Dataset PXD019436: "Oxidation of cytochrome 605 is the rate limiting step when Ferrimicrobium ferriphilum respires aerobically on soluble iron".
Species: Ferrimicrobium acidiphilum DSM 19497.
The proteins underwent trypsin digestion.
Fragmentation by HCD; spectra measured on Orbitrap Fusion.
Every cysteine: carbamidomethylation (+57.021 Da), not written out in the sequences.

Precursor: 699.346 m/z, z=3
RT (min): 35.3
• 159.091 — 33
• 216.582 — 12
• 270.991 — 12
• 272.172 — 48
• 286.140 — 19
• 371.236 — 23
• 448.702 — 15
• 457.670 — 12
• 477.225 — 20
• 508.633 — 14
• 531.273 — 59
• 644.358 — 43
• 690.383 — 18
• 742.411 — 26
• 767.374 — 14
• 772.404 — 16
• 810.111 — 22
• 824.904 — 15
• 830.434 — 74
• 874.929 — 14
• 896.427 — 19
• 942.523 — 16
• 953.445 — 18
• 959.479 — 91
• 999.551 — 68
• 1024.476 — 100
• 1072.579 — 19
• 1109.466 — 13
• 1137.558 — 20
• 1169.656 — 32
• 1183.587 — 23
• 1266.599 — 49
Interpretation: HTGAVVSDEGAIEWLCVPR
Match confidence: 0.99
Chemical formula: C91H142N26O29S
Monoisotopic mass: 2095.0157 Da
Intensity explained: 68%
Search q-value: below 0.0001
Measured neutral mass: 2095.016 Da
Fragment annotation: y2 +PR = 272.172, y3 +V = 371.236, y4 +C = 531.273, y5 +L = 644.358, y6 +W = 830.434, y7 +E = 959.479, y8 +I = 1072.579, b8 = 767.374, b9 +E = 896.427, b9++ = 448.702, b10 +G = 953.445, b10++ = 477.225, b11 +A = 1024.476, b12 +I = 1137.558, b13 +E = 1266.599, y10-NH3 = 1183.587, W immonium = 159.091